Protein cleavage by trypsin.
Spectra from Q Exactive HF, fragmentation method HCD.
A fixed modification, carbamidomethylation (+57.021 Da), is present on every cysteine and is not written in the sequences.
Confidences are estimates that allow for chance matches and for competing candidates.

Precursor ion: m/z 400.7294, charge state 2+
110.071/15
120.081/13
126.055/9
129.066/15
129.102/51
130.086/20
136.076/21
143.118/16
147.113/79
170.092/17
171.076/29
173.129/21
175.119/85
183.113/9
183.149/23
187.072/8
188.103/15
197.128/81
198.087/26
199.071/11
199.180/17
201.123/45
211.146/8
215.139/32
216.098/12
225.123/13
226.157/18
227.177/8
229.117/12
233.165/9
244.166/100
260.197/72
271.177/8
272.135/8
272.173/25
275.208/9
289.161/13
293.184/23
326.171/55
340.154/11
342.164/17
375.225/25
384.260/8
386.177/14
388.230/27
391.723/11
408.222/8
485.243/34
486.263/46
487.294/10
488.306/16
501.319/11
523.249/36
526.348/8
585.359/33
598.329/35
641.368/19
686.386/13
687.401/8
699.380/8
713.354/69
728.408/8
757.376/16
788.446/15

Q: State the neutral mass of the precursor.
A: Neutral mass: 799.444 Da; formula: (m/z − 1.00728) × 2.

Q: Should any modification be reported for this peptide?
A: No, nothing to report.

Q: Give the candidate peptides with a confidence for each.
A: QSPIDIK (confident)

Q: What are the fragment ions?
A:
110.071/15 n/a
120.081/13 n/a
126.055/9 n/a
129.066/15 n/a
129.102/51 y1-H2O
130.086/20 y1-NH3
136.076/21 n/a
143.118/16 n/a
147.113/79 y1
170.092/17 n/a
171.076/29 n/a
173.129/21 n/a
175.119/85 n/a
183.113/9 n/a
183.149/23 n/a
187.072/8 n/a
188.103/15 a2
197.128/81 n/a
198.087/26 b2-H2O
199.071/11 b2-NH3
199.180/17 n/a
201.123/45 n/a
211.146/8 n/a
215.139/32 n/a
216.098/12 b2
225.123/13 n/a
226.157/18 n/a
227.177/8 n/a
229.117/12 n/a
233.165/9 n/a
244.166/100 n/a
260.197/72 y2
271.177/8 n/a
272.135/8 n/a
272.173/25 n/a
275.208/9 n/a
289.161/13 n/a
293.184/23 y5(2+)
326.171/55 internal PID
340.154/11 n/a
342.164/17 n/a
375.225/25 y3
384.260/8 n/a
386.177/14 n/a
388.230/27 n/a
391.723/11 precursor-H2O(2+)
408.222/8 b4-H2O
485.243/34 n/a
486.263/46 n/a
487.294/10 n/a
488.306/16 y4
501.319/11 n/a
523.249/36 b5-H2O
526.348/8 n/a
585.359/33 y5
598.329/35 n/a
641.368/19 n/a
686.386/13 n/a
687.401/8 n/a
699.380/8 n/a
713.354/69 n/a
728.408/8 n/a
757.376/16 n/a
788.446/15 n/a

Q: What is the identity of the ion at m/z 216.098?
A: It is b2 at m/z 216.098: the first 2 residues (QS), charge 1+.